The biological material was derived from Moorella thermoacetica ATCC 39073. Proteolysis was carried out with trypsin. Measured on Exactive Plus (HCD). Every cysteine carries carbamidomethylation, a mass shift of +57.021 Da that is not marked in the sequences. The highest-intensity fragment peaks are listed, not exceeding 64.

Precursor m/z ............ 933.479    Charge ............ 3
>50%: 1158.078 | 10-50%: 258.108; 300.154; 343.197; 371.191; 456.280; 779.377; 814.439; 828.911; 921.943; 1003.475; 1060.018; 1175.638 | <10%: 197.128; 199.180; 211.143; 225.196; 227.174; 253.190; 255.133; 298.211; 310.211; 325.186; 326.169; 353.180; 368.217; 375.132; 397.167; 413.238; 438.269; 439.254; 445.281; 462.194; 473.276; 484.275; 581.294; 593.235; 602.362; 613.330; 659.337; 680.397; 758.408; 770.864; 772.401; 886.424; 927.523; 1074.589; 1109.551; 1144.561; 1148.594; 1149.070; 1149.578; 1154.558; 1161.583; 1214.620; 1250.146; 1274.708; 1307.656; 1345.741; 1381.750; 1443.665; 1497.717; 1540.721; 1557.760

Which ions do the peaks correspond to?
y8 1161.583, y8²⁺ 581.294, y12 1557.760, y12²⁺ 779.377, y13²⁺ 828.911, y14²⁺ 886.424, y15²⁺ 921.943, y16²⁺ 1003.475, y17²⁺ 1060.018, y18²⁺ 1109.551, y19²⁺ 1158.078, y20²⁺ 1214.620, y21²⁺ 1250.146, y22²⁺ 1307.656, b3 300.154, b4 371.191, b5 484.275, b7 680.397, y8-NH3 1144.561, y11-NH3 1443.665, y12-NH3 1540.721, y12-NH3²⁺ 770.864, y19-H2O²⁺ 1149.070, b4-H2O 353.180, a4 343.197, a5 456.280, internal-PV 197.128, internal-LP 211.143, internal-ADA 258.108, internal-LPV 310.211, internal-PVLY 473.276, internal-PVLYAD 659.337, y19-H2O²⁺ iso1 1149.578

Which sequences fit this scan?
- LADALPVLYADVPPSDRPLYYMYR 99%
Likely also present: MDQFAVTFLPDNITVR (2+), giving b3 375.132, b5 593.235, y5 602.362, y7 814.439, y8 927.523, y9 1074.589, y10 1175.638, y11 1274.708, y12 1345.741